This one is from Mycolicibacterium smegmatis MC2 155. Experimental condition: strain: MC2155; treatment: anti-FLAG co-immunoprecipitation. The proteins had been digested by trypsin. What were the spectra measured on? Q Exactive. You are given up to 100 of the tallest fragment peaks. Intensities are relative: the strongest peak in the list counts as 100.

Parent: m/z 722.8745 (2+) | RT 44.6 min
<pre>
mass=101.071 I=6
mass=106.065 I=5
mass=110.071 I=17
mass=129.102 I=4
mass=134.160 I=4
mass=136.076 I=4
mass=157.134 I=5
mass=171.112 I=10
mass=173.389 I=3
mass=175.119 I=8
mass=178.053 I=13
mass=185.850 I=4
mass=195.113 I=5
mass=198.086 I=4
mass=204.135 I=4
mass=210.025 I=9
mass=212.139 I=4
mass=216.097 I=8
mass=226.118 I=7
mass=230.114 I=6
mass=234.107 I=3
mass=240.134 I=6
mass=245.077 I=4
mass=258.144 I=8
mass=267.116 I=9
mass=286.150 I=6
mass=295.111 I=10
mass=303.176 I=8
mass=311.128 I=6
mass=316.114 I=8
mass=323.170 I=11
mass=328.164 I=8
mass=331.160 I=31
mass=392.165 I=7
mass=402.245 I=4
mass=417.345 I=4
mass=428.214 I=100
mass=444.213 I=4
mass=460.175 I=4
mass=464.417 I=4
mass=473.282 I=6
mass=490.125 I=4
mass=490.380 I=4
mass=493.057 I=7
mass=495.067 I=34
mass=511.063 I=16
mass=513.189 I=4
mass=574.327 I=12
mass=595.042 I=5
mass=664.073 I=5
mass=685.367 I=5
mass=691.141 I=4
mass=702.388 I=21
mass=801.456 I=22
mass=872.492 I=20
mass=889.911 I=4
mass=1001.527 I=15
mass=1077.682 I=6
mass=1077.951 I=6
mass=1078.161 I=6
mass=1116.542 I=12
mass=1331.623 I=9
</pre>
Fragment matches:
* 101.071 = immonium Q
* 171.112 = b(2)
* 175.119 = y(1)
* 198.086 = internal GSA-18
* 216.097 = internal GSA
* 240.134 = b(3)-18
* 258.144 = b(3)
* 286.150 = y(2)-17
* 303.176 = y(2)
* 316.114 = internal ADE
* 402.245 = y(3)
* 428.214 = internal EAVQ
* 473.282 = y(4)
* 574.327 = y(5)
* 685.367 = y(6)-17
* 702.388 = y(6)
* 801.456 = y(7)
* 872.492 = y(8)
* 1001.527 = y(9)
Candidate: IGSADEAVQTAVQR [high]
Monoisotopic mass: 1443.7318 Da; Precursor mass error: +1.9 ppm; Intensity explained: 46%; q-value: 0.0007; From protein: Spfh domain/band 7 family protein, putative (MSMEG_1517, A0QSL1); Residues: 98-111; Protein's organism: Mycolicibacterium smegmatis; Precursor neutral mass: 1443.734 Da